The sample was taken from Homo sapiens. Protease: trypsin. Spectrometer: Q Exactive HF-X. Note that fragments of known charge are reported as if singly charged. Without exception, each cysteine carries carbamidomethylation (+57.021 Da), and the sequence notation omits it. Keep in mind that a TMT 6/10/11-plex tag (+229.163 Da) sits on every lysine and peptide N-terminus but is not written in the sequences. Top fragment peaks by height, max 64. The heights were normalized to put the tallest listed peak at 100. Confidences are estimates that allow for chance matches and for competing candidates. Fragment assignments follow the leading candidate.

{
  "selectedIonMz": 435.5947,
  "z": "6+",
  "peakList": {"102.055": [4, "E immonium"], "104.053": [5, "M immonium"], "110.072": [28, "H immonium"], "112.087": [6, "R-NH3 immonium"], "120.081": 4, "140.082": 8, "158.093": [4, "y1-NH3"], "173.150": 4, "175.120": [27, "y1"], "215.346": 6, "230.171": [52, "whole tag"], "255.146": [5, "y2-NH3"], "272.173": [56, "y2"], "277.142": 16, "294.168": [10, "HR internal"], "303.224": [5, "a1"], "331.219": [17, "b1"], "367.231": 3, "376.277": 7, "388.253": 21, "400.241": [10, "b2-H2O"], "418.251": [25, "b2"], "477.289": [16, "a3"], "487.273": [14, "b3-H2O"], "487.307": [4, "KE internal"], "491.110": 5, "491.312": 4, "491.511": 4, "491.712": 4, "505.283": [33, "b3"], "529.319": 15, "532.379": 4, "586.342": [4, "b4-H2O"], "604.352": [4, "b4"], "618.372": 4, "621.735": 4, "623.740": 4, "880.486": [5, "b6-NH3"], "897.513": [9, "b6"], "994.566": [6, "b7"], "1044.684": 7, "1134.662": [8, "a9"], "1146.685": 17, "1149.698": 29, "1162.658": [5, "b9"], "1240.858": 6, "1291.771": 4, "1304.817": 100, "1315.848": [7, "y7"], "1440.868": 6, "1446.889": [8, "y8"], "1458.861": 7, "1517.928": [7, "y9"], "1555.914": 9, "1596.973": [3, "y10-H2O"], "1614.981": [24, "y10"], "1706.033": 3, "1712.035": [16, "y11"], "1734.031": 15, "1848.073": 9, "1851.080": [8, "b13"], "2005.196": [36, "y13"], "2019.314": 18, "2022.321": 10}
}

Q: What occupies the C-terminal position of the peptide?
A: R, arginine.

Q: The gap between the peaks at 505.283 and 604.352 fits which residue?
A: Gap 99.069: valine (V), residue mass 99.068.

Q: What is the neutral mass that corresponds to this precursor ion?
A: Multiplying (m/z − 1.00728) by 6 gives a neutral mass of 2607.525 Da.

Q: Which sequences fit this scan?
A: TSSVHRPPAMTVKKEPR
P(correct): 99%

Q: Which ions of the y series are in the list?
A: y1, y2, y7, y8, y9, y10, y11 and y13.

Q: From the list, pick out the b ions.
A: b1, b2, b3, b4, b6, b7, b9 and b13.

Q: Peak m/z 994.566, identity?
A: That's b7 at m/z 994.566, in other words the first 7 residues (TSSVHRP), charge 1+.

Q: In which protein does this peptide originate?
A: DNA polymerase delta subunit 3 (POLD3, Q15054), residues 421 to 437.